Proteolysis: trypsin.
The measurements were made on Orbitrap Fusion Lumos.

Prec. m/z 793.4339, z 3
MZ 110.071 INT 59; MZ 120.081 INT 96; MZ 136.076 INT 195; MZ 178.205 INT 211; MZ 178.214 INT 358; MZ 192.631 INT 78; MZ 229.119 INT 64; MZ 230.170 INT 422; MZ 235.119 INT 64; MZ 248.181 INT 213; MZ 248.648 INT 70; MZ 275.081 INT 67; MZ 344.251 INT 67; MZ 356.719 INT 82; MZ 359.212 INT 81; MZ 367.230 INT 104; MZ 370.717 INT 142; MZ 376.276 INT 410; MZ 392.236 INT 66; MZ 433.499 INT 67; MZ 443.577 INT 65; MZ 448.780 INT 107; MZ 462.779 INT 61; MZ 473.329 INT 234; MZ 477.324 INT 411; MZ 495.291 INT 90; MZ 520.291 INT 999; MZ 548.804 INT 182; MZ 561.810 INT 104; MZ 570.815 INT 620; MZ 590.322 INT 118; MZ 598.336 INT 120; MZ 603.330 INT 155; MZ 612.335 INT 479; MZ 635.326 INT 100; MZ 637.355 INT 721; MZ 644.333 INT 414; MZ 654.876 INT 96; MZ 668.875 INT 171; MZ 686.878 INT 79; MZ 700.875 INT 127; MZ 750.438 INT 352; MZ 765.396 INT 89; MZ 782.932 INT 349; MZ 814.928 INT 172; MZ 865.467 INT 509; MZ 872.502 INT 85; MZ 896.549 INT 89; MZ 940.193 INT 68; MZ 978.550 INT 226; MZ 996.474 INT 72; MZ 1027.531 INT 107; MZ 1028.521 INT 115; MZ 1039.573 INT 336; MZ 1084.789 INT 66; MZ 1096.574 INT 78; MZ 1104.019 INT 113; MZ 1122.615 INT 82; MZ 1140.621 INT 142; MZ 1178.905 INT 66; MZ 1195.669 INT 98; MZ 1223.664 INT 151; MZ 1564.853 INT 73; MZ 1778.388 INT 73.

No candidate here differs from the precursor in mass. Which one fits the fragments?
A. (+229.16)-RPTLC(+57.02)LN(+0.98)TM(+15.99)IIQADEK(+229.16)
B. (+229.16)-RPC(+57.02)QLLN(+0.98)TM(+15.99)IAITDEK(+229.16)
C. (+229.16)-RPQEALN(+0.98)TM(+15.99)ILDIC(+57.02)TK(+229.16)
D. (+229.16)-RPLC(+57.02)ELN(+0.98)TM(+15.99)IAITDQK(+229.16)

C, (+229.16)-RPQEALN(+0.98)TM(+15.99)ILDIC(+57.02)TK(+229.16).

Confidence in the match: 99%
Fragment matches: 376.276 y1, 477.324 y2, 637.355 y3, 750.438 y4, 865.467 y5, 978.550 y6, 370.717 b4++, 462.779 b6++, 1039.573 b7, 520.291 b7++, 1140.621 b8, 570.815 b8++, 644.333 b9++, 700.875 b10++, 814.928 b12++, 1122.615 b8-H2O, 561.810 b8-H2O++, 1223.664 b9-CH4SO, 635.326 b9-H2O++, 1564.853 b12-CH4SO, 229.119 internal LN(+0.98), 230.170 intact tag